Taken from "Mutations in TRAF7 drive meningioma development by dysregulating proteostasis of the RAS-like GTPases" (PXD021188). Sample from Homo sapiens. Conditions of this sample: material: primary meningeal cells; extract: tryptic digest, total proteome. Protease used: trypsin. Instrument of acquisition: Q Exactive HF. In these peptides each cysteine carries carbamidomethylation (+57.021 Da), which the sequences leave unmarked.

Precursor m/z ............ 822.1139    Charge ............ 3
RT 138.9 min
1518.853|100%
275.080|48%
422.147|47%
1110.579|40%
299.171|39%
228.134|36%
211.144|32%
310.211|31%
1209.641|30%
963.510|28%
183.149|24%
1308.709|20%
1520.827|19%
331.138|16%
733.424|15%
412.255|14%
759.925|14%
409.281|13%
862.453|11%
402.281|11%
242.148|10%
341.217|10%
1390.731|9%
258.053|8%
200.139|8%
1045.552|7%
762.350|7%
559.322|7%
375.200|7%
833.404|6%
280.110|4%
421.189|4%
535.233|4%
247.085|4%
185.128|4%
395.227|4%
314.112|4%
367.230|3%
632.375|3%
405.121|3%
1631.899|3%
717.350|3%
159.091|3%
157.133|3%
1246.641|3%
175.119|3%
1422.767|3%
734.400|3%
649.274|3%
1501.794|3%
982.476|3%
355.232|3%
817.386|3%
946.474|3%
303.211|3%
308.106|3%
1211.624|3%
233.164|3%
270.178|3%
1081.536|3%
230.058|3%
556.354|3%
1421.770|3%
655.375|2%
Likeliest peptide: NCFLNLAIPIVVFTETTEVRK
Probability: 0.99
Could also be: none close
Mods: only the fixed ones
Formula: C112H182N28O32S
Explained intensity: 83%
Bond coverage: 16 of 20
Protein: Ubiquitin-like modifier-activating enzyme 6 (UBA6, A0AVT1)
Position in protein: 923-943
Organism: Homo sapiens
Order taken from the database: N1-C2, P9-I10, T17-E18, R20-K21
Matched peaks:
- 303.211: y2
- 402.281: y3
- 632.375: y5
- 733.424: y6
- 862.453: y7
- 963.510: y8
- 1110.579: y9
- 1209.641: y10
- 1308.709: y11
- 1518.853: y13
- 759.925: y13(2+)
- 275.080: b2
- 422.147: b3
- 535.233: b4
- 649.274: b5
- 762.350: b6
- 833.404: b7
- 946.474: b8
- 1501.794: b13
- 258.053: b2-NH3
- 405.121: b3-NH3
- 247.085: a2
- 157.133: internal-LA-CO
- 183.149: internal-IP-CO
- 185.128: internal-LA
- 200.139: internal-LN-CO
- 211.144: internal-IP
- 228.134: internal-LN
- 280.110: internal-CF-CO
- 299.171: internal-NLA
- 308.106: internal-CF
- 310.211: internal-PIV
- 341.217: internal-LNL
- 375.200: internal-FLN
- 409.281: internal-PIVV
- 412.255: internal-LNLA
- 421.189: internal-CFL